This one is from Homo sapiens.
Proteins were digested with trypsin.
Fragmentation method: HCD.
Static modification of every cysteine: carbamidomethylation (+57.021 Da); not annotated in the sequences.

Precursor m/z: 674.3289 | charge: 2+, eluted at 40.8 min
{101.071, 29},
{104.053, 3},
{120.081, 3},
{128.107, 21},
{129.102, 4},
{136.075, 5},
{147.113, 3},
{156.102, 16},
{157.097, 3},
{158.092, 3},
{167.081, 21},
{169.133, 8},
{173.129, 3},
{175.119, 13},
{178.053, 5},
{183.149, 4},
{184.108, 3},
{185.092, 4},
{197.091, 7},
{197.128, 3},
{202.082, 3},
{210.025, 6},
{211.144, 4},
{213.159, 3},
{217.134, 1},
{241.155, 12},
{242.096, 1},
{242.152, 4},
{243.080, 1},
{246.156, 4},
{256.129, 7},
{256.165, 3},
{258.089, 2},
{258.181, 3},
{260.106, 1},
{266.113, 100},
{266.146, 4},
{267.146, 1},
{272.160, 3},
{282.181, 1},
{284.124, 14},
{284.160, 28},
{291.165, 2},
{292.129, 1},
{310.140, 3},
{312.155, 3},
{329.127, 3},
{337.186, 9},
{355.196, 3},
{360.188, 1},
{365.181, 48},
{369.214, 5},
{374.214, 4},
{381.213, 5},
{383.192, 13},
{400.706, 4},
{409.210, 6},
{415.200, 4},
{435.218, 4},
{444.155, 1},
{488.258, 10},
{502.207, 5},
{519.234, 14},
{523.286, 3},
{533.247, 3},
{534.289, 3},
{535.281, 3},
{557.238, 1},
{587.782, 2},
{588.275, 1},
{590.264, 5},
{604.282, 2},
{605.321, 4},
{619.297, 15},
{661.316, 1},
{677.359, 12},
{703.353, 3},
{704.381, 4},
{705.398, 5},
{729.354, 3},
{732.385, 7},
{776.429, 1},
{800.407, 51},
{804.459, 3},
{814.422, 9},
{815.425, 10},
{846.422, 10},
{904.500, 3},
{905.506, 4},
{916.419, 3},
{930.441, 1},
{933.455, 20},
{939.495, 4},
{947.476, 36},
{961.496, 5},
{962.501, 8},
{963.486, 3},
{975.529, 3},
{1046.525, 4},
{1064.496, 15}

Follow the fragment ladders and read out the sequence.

Precursor m/z 674.3289 at 2+ works out to 1346.643 Da neutral mass.

y series, C-terminal residue first, counted from water plus a proton (19.018):
y1 175.119: +156.101 = R
y2 246.156: +71.037 = A
y3 374.214: +128.058 = Q
y4 488.258: +114.044 = N
y5 619.297: +131.039 = M
y6 732.385: +113.088 = L/I
y7 846.422: +114.037 = N
y8 933.455: +87.033 = S
y9 1064.496: +131.041 = M
Step from the last y ion to MH+: 283.15 = residues left unassigned

Starting from a proton (1.007), the b series reads from the N-terminus:
b1 156.102: +155.095 = L/I with the terminal +42.01
b2 284.160: +128.058 = Q
b3 415.200: +131.040 = M
b? 729.354: +314.154 = tentatively Q + W, order unknown

The matched peptide is (+42.01)-IQMSNLMNQAR, calculated mass 1346.643 Da. Telling L from I takes more than these masses.

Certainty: 0.99
Fragment matches:
immonium Q 101.071
immonium M 104.053
a1 128.107
b1 156.102
y1-17 158.092
y1 175.119
y2 246.156
a2 256.165
b2-18 266.146
b2 284.160
y3 374.214
b3 415.200
y4 488.258
y5 619.297
b6 729.354
y6 732.385
y7 846.422
y8 933.455
y9 1064.496